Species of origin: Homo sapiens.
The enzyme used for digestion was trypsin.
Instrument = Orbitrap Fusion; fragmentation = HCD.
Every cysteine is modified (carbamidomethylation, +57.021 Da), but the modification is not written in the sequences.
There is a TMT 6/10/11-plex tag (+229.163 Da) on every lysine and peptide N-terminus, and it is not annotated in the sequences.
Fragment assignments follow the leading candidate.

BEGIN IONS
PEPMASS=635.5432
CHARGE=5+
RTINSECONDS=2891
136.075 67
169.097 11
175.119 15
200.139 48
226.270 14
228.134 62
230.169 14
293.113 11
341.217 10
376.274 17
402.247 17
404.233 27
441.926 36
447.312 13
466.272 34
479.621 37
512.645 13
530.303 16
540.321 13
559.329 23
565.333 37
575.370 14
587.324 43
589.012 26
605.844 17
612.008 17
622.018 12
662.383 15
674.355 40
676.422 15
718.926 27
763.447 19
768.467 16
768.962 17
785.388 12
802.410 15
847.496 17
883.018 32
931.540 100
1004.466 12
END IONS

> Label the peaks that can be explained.
175.119 [y1], 402.247 [y4], 530.303 [y6], 587.324 [y7], 674.355 [y8], 802.410 [y9], 1004.466 [y11], 605.844 [b6++], 404.233 [b6+++], 662.383 [b7++], 441.926 [b7+++], 718.926 [b8++], 479.621 [b8+++], 768.467 [b9++], 512.645 [b9+++], 847.496 [b11++], 565.333 [b11+++], 883.018 [b12++], 589.012 [b12+++], 785.388 [y9-NH3], 228.134 [int(GGL)], 293.113 [int(YE)], 136.075 [imm. Y], 230.169 [cleaved tag], 768.962 [b9++ iso1]

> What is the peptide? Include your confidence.
EEIHKDLLVTGAYEISDQSGGAGGLR
Match confidence: 99%